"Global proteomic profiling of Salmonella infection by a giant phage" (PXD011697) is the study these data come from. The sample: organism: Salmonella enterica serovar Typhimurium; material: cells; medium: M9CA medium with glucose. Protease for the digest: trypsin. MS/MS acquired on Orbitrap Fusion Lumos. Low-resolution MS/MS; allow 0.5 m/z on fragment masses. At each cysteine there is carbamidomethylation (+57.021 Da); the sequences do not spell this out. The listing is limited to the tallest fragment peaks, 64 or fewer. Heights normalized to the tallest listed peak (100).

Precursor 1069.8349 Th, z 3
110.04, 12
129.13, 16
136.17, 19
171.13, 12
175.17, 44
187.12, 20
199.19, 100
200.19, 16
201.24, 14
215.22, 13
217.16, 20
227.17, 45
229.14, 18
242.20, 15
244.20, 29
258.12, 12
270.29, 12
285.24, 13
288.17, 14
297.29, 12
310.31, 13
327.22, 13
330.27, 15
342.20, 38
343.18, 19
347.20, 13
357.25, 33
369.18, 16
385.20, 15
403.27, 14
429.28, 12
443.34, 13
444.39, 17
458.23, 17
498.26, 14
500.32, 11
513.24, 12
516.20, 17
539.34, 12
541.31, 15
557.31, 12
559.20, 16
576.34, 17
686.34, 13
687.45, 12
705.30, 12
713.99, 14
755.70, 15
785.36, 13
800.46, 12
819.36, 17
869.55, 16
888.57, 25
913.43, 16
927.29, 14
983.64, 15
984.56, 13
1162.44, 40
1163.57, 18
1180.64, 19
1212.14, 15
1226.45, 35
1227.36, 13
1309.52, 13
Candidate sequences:
1. ILDTGEGVTLNEIDNLHFPYM[Oxidation]NETQGDR (prob. 0.99)
PTMs: oxidation on M21
Chemical formula: C137H211N37O50S
Intensity explained: 42%
Backbone bonds with an ion: 14 of 27
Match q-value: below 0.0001
Precursor neutral mass: 3206.483 Da
Stretches of unproven order: E6-G7, T9-E12, I13-D14, N15-F18, P19-M21, T24-Q25, G26-D27
Ions assigned: imm(H) at 110.04, imm(Y) at 136.17, y1 at 175.17, a2 at 199.19, b2 at 227.17, b3 at 342.20, y3 at 347.20, b4 at 443.34, y4-NH3 at 458.23, b5 at 500.32, y5-NH3 at 559.20, y5 at 576.34, b7 at 686.34, y6 at 705.30, b8 at 785.36, y7 at 819.36, y14²⁺ at 869.55, y16²⁺ at 983.64, y20²⁺ at 1212.14, y10 at 1226.45, y10 iso1 at 1227.36